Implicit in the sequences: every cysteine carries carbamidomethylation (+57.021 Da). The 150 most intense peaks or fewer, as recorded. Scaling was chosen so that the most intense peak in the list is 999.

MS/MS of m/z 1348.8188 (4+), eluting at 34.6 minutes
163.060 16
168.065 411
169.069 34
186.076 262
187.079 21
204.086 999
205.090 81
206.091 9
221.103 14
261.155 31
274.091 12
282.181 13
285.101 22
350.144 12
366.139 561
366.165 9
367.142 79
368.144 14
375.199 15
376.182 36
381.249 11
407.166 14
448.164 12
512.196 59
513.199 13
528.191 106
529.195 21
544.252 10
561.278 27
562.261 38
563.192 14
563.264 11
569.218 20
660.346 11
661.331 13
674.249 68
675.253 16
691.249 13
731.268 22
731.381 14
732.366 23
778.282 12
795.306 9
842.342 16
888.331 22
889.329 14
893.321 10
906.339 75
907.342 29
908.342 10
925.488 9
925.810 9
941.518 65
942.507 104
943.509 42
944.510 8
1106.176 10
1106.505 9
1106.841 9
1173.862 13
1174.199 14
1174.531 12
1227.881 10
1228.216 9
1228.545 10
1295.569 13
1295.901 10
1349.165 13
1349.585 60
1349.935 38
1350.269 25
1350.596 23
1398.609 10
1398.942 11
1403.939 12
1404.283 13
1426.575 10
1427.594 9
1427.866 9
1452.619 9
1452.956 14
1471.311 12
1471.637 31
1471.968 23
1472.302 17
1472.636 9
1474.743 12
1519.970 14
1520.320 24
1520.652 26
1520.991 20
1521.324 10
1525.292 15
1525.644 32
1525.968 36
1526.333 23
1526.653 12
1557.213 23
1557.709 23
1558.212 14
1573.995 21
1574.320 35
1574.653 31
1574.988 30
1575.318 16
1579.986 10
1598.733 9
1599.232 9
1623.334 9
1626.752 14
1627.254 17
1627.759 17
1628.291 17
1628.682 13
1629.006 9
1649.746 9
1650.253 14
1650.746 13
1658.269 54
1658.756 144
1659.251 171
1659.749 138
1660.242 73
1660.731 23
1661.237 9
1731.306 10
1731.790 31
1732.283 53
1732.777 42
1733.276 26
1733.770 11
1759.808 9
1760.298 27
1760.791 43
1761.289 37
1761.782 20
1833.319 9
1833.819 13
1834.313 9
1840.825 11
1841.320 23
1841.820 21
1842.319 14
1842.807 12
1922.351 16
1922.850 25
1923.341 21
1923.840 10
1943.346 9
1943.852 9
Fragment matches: none made
Best candidate: unknown

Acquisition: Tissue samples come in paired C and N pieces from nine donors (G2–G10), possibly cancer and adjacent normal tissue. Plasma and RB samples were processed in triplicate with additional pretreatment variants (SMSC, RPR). The digest was prepared with trypsin. Peptides were fragmented with HCD.